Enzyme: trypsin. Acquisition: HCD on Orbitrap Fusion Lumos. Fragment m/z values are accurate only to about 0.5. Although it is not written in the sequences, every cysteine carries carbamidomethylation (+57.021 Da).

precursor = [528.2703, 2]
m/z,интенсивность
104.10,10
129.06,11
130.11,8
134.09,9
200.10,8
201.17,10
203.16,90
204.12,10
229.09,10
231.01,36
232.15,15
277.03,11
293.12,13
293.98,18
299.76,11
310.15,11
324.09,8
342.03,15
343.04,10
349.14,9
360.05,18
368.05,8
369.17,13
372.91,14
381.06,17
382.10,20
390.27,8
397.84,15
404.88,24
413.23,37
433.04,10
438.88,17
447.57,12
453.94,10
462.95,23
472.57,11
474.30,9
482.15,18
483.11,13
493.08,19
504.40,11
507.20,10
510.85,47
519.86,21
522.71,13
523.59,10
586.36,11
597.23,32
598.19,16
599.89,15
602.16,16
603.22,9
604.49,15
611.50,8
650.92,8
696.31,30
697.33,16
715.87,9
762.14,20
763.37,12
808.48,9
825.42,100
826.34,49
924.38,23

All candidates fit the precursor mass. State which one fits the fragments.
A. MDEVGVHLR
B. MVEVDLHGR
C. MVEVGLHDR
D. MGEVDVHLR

Best fit: B

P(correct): 0.99
Annotation: a2 203.16, b2 231.01, b3-18 342.03, b3 360.05, y3 369.17, y7^2 413.23, y4 482.15, y5 597.23, y5 iso1 598.19, y6 696.31, y6 iso1 697.33, y7 825.42, y7 iso1 826.34, y8 924.38